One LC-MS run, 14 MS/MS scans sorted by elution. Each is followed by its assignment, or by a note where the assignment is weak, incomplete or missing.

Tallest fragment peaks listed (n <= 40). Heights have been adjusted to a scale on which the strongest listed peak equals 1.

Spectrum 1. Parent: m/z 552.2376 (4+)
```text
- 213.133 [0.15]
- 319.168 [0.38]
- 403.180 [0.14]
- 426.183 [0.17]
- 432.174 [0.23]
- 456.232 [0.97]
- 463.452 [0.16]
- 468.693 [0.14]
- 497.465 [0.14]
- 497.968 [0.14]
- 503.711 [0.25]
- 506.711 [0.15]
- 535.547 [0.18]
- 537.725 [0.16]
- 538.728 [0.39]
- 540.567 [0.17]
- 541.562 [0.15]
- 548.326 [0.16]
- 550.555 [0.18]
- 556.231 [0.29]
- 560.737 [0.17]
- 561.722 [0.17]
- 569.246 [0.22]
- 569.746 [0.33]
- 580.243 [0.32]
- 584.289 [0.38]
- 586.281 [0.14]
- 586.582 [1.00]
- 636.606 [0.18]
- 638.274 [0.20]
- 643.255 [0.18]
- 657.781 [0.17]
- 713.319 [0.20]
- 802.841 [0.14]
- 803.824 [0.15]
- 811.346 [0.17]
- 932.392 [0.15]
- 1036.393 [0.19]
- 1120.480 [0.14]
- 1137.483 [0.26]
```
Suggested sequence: GYTQHGSGSGHSSSYEQHGSR
Reliability: probable, 90%
Precursor error: -0.3 ppm
Protein: Hornerin (HRNR, Q86YZ3)
Assigned peaks:
y3: 319.168
y4: 456.232
y5: 584.289
y6: 713.319
y10: 1137.483
y10++: 569.246
y16+++: 540.567
b10: 932.392
b16+++: 541.562
y10-NH3: 1120.480
y10-NH3++: 560.737
y12-NH3++: 657.781
b12-H2O++: 569.746

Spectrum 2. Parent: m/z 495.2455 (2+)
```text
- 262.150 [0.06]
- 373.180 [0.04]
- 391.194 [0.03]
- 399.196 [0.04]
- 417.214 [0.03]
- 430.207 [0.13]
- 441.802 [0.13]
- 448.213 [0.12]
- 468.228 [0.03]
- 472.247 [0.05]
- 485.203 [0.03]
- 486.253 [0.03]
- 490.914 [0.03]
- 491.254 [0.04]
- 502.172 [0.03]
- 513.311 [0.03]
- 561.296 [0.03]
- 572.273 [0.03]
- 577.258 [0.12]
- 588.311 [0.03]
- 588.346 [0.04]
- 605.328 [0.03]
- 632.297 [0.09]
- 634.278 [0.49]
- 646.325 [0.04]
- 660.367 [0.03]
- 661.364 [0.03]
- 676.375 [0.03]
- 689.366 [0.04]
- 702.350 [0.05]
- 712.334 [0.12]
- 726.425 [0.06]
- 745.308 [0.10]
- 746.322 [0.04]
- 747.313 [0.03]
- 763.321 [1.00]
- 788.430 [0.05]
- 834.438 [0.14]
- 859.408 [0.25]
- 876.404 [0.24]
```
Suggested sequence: LLEGEE(+57.02)SR
Reliability: uncertain, 45%
Lower-ranked matches: LLEGE(+57.02)ESR, outside chance, 25%
Assigned peaks (first sequence):
y2: 262.150
y3: 448.213
y4: 577.258
y5: 634.278
y6: 763.321
y7: 876.404
y3-H2O: 430.207
y6-H2O: 745.308

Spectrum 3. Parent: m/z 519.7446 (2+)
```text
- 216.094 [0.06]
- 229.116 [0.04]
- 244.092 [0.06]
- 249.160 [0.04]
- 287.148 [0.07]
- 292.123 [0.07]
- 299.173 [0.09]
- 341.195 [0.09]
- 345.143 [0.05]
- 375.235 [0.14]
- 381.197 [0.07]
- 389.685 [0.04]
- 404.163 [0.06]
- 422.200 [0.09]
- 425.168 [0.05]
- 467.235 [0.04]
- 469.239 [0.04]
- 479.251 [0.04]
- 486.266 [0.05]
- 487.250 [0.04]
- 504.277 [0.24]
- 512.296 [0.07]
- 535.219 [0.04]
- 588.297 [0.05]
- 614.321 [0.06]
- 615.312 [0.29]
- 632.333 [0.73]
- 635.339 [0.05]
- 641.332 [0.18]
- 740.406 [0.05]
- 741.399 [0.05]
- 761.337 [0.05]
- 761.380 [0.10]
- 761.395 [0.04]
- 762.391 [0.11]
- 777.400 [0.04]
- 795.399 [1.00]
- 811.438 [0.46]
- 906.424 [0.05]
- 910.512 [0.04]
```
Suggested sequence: (+57.02)-GEYQESLR
Reliability: favoured, 70%
Assigned peaks:
y3: 375.235
y4: 504.277
y5: 632.333
y6: 795.399
b2: 244.092
b4: 535.219
y4-H2O: 486.266
y4-NH3: 487.250
y5-H2O: 614.321
y5-NH3: 615.312
y6-NH3++: 389.685
y7-H2O: 906.424

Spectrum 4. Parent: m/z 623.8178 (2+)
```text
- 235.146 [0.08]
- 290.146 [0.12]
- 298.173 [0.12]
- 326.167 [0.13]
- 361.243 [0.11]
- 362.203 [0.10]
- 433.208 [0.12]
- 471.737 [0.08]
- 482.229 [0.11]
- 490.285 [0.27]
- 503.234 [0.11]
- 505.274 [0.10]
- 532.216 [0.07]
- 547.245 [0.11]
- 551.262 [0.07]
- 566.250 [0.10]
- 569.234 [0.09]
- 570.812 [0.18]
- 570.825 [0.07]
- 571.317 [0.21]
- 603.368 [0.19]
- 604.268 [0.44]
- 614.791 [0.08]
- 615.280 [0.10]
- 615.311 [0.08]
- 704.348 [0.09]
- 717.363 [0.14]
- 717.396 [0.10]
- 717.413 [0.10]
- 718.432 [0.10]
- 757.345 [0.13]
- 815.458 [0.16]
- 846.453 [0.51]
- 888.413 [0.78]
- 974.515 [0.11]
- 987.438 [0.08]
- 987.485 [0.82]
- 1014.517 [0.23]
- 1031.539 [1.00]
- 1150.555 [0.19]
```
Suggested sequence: (+57.02)-SAGQENLETLK
Reliability: favoured, 65%
Assigned peaks:
y3: 361.243
y4: 490.285
y5: 603.368
y6: 717.413
y7: 846.453
y8: 974.515
y9: 1031.539
b7: 757.345
b9: 987.438
y9-NH3: 1014.517
parent-NH3++: 615.311

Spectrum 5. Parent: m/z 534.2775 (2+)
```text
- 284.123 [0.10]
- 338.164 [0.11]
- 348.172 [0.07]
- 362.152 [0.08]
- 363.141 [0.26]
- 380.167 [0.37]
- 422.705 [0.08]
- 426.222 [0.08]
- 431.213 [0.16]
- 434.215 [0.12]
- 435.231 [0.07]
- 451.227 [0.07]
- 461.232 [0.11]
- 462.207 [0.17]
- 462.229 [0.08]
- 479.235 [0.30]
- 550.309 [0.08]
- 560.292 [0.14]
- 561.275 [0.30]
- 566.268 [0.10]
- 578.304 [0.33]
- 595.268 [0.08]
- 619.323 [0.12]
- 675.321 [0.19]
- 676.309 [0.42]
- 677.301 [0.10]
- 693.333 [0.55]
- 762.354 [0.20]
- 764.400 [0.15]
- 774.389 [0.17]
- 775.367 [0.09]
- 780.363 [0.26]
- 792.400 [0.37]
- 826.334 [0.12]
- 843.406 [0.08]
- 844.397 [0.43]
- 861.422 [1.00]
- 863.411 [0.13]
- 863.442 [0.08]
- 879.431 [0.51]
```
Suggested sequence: QNHVVDVSVA
Reliability: secure, 99%
Precursor error: -0.3 ppm
Protein: Dihydrolipoyllysine-residue acetyltransferase component of pyruvate dehydrogenase complex, mitochondrial (DLAT, P10515)
Location: 505-514
Assigned peaks:
b3: 380.167
b4: 479.235
b5: 578.304
b6: 693.333
b7: 792.400
b8: 879.431
b3-NH3: 363.141
b4-NH3: 462.207
b5-H2O: 560.292
b5-NH3: 561.275
b6-H2O: 675.321
b6-NH3: 676.309
b6-H2O++: 338.164
b7-H2O: 774.389
b7-NH3: 775.367
b8-H2O: 861.422
b8-H2O++: 431.213
a5: 550.309
a7: 764.400
internal HVVD: 451.227

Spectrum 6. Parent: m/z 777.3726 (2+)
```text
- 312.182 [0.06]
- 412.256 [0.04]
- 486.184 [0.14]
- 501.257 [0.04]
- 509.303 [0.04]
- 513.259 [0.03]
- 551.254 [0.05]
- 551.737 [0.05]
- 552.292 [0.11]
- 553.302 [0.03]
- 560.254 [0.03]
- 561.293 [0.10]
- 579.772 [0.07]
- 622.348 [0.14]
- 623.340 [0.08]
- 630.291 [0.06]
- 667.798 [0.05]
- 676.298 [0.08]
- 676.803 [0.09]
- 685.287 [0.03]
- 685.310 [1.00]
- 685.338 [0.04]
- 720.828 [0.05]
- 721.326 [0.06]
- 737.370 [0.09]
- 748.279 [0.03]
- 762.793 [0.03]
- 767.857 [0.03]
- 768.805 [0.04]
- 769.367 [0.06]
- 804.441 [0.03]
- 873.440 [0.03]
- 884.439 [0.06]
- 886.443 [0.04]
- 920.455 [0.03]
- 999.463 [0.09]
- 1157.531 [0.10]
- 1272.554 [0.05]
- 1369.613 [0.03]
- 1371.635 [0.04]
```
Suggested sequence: LAPDGTDFDNPVHR
Reliability: secure, 99%
Precursor error: +2.3 ppm
Protein: Myosin phosphatase Rho-interacting protein (MPRIP, Q6WCQ1)
Location: 52-65
Assigned peaks:
y5: 622.348
y6: 737.370
y7: 884.439
y8: 999.463
y10: 1157.531
y11: 1272.554
y12: 1369.613
y12++: 685.310
y13++: 720.828
y12-H2O++: 676.298
y12-NH3++: 676.803
internal PDGTD: 486.184
y13++ isotope: 721.326

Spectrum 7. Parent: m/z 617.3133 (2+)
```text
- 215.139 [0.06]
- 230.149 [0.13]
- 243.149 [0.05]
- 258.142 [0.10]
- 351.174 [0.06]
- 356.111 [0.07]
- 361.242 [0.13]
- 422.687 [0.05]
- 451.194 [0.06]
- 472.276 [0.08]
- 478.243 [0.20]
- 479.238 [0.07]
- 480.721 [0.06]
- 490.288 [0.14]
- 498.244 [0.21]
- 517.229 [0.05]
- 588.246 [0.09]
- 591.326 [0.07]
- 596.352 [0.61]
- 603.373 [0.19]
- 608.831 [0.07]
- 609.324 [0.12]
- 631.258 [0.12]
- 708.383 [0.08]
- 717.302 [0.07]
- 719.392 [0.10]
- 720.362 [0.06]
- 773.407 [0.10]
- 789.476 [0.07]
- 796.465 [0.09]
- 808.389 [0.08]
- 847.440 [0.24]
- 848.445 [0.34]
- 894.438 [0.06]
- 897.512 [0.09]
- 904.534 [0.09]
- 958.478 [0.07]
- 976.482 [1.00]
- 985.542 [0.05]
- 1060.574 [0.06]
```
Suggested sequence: (+57.02)-SLEEDLETLK
Reliability: favoured, 70%
Assigned peaks:
y3: 361.242
y4: 490.288
y5: 603.373
y7: 847.440
y8: 976.482
b2: 258.142
b5: 631.258
y4-H2O: 472.276
y8-H2O: 958.478
a2: 230.149
internal TL: 215.139

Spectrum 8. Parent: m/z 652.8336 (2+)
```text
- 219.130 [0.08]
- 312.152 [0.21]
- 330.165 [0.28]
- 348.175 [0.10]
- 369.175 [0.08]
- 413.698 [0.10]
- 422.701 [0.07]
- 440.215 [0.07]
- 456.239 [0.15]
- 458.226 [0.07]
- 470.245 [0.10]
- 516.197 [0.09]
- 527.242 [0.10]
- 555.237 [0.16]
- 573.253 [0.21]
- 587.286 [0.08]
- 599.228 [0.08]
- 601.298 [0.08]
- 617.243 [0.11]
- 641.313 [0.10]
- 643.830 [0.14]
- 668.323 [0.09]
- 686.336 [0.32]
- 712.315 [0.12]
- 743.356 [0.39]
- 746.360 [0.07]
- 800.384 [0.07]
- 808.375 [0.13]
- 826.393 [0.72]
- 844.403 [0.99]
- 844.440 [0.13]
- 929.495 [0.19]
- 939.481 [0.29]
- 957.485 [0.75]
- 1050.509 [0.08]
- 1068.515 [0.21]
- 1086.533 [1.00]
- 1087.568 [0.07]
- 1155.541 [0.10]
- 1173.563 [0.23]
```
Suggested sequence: KVDDDLGTIESL
Reliability: secure, 99%
Precursor error: +1.5 ppm
Protein: Myosin-10 (MYH10, P35580)
Location: 1379-1390
Assigned peaks:
y2: 219.130
y3: 348.175
b4: 458.226
b5: 573.253
b6: 686.336
b7: 743.356
b8: 844.403
b8++: 422.701
b9: 957.485
b10: 1086.533
b11: 1173.563
b11++: 587.286
y3-H2O: 330.165
b4-H2O: 440.215
b5-H2O: 555.237
b6-H2O: 668.323
b8-H2O: 826.393
b8-H2O++: 413.698
b9-H2O: 939.481
b9-H2O++: 470.245
b10-H2O: 1068.515
b11-H2O: 1155.541
a9: 929.495
parent-H2O++: 643.830

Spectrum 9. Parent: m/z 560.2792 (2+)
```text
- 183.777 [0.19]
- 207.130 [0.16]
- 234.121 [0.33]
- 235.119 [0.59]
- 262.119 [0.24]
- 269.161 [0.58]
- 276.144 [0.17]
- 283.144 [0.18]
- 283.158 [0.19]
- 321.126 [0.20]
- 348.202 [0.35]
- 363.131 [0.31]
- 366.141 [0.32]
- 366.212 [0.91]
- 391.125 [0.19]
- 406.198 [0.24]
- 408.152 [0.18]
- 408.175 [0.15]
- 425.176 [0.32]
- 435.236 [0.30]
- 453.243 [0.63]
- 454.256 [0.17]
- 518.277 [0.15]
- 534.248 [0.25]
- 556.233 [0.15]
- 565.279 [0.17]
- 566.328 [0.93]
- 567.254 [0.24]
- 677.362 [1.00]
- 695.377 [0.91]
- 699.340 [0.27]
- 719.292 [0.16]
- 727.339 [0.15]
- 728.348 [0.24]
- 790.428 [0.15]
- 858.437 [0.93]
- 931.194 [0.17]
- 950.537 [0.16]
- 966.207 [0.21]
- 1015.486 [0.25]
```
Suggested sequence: NFYELSPHI
Reliability: secure, 99%
Precursor error: +3.7 ppm
Protein: Unconventional myosin-Ib (MYO1B, O43795)
Location: 76-84
Assigned peaks:
y2: 269.161
y3: 366.212
y4: 453.243
y5: 566.328
y6: 695.377
y7: 858.437
b2: 262.119
b3: 425.176
y3-H2O: 348.202
y4-H2O: 435.236
y6-H2O: 677.362
b3-NH3: 408.152
a2: 234.121
internal PH: 235.119
internal YEL: 406.198

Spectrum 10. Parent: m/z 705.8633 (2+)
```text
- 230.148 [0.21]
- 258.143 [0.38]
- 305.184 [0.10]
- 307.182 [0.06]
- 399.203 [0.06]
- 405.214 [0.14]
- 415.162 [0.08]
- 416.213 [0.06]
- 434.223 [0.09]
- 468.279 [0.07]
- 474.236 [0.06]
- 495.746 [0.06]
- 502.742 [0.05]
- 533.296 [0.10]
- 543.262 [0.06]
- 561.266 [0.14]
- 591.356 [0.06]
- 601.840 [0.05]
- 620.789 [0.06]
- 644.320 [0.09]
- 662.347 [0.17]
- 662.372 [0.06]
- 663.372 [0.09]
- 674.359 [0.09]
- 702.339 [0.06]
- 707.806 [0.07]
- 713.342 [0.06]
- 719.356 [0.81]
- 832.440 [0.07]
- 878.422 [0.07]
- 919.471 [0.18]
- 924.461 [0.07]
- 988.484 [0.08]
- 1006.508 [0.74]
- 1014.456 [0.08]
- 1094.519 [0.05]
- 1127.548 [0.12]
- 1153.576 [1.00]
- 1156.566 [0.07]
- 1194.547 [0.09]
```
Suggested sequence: (+57.02)-SLFSSIGEVESAK
Reliability: favoured, 70%
Assigned peaks:
y3: 305.184
y4: 434.223
y5: 533.296
y6: 662.347
y7: 719.356
y8: 832.440
y9: 919.471
y10: 1006.508
y11: 1153.576
b2: 258.143
b3: 405.214
b8: 878.422
y4-H2O: 416.213
y6-H2O: 644.320
y7-NH3: 702.339
y10-H2O: 988.484
b4-H2O: 474.236
b5-H2O: 561.266
b6-H2O: 674.359
a2: 230.148

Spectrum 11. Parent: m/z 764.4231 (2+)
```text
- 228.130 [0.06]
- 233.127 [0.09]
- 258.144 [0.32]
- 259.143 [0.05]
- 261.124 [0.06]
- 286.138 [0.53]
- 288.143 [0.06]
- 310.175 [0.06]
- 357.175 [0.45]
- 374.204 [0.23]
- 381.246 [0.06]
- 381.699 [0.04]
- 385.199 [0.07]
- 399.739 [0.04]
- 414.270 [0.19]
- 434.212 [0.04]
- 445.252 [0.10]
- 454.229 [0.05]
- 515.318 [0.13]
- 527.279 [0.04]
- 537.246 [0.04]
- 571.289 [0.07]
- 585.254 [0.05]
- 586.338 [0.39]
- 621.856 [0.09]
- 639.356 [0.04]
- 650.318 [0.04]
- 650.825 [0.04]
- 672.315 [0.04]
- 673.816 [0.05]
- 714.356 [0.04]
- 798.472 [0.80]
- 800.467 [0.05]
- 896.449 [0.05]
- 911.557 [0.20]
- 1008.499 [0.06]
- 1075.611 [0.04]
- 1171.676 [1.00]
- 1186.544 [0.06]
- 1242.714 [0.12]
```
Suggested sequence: (+57.02)-DLAPYLPSVTPGLK
Reliability: favoured, 75%
Assigned peaks:
y4: 414.270
y5: 515.318
y8: 798.472
y8++: 399.739
y9: 911.557
y11: 1171.676
y11++: 586.338
y12: 1242.714
y12++: 621.856
b2: 286.138
b3: 357.175
b4: 454.229
b8-H2O: 896.449
a2: 258.144
internal PY-CO: 233.127
internal PY: 261.124
internal PYL: 374.204

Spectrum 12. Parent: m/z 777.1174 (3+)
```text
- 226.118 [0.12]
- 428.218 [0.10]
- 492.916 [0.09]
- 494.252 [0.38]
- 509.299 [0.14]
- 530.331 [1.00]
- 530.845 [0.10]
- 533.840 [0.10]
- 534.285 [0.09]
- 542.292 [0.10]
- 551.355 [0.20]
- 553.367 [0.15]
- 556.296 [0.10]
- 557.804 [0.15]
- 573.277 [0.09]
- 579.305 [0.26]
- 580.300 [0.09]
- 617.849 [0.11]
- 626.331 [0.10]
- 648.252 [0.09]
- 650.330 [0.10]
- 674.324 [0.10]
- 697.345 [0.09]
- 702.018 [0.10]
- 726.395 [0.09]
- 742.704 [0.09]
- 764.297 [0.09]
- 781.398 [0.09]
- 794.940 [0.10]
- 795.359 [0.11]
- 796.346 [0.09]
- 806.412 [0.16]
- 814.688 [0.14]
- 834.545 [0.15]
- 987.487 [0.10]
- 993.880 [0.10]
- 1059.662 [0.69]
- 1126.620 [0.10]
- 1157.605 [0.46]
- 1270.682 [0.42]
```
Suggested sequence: unidentified

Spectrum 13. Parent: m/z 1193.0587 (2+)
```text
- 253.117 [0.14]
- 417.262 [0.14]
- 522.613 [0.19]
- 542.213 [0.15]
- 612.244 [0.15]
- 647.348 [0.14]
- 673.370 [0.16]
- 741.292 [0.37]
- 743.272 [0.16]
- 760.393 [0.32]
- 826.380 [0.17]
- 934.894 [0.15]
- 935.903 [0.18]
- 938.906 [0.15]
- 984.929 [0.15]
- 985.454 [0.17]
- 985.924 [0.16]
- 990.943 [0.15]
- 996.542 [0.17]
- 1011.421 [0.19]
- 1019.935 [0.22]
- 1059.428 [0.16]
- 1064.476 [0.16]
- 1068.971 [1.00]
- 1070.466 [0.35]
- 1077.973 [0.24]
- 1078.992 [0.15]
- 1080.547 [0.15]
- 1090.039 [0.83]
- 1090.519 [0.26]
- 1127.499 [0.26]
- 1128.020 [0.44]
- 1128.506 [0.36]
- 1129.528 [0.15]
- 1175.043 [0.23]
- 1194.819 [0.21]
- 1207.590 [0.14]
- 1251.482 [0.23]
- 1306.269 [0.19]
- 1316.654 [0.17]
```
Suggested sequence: MFFDAELSQMQTHVSDTSVVL
Reliability: favoured, 75%
Assigned peaks:
y4: 417.262
y12: 1316.654
b5: 612.244
b6: 741.292
b17++: 984.929
b19++: 1077.973
b20++: 1127.499
b18-NH3++: 1019.935
b19-H2O++: 1068.971

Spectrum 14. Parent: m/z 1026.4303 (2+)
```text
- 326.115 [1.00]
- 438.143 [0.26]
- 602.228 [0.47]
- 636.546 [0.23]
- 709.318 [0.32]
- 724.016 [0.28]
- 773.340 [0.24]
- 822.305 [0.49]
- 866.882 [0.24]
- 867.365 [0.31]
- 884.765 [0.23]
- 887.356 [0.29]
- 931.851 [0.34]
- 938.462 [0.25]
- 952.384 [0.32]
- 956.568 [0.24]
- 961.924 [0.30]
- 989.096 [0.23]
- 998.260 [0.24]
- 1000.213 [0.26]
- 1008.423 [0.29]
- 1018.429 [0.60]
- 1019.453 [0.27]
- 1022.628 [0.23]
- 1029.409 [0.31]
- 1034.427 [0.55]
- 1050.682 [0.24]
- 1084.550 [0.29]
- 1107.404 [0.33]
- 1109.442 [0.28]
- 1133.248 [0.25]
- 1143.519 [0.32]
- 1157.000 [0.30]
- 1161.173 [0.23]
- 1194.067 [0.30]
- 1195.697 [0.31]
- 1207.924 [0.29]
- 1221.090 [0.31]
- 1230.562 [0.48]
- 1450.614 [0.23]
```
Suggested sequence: FNVGEDC(+57.02)PVFDGLFEFC(+57.02)
Reliability: probable, 90%
Precursor error: +0.9 ppm
Assigned peaks:
y2: 326.115
y4: 602.228
y7: 887.356
y8: 1034.427
y10: 1230.562
b7: 822.305
b9: 1018.429
b13: 1450.614

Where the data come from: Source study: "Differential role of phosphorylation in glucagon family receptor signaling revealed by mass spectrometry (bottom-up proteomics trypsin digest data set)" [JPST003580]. Organism(s): Homo sapiens. The sample: strain: FreeStyle 293-F; material: cells; treatment: glucagon (1-29); dose: 1 µM; time: 10 min. Proteins were proteolysed with trypsin.